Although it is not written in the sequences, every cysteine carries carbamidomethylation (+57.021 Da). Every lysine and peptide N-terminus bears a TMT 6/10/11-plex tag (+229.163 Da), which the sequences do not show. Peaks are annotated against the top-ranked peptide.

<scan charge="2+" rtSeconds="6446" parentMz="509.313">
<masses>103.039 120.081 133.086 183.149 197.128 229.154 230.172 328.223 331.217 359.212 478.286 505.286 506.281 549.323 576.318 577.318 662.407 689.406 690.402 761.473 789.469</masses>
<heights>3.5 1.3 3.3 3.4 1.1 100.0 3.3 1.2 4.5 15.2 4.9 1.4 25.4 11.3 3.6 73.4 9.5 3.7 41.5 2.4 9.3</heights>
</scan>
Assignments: y2 229.154, b3 577.318, b4 690.402, b2 506.281, b1 359.212, a3 549.323, a4 662.407, b5 789.469, a2 478.286, a1 331.217, tag ion 230.172, a5 761.473, F immonium 120.081, y3 328.223, int(VP) 197.128
Sequence: EFAIVPL
Chance of being right: 0.95
Not ruled out: none found
Modified residues: only the fixed ones
Chemical formula: C47[13C]4H81N8[15N]O12
Calculated mass: 1016.6109 Da
Share of listed intensity explained: 94%
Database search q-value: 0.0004
Protein match: Deoxyribonuclease-1 (DNASE1, Q4AEE3)
Taxon: Equus caballus
Measured neutral mass: 1016.611 Da

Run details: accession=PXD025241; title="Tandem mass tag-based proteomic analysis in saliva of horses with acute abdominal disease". Organism: Equus caballus. Digestion: trypsin. What were the spectra measured on? Q Exactive Plus.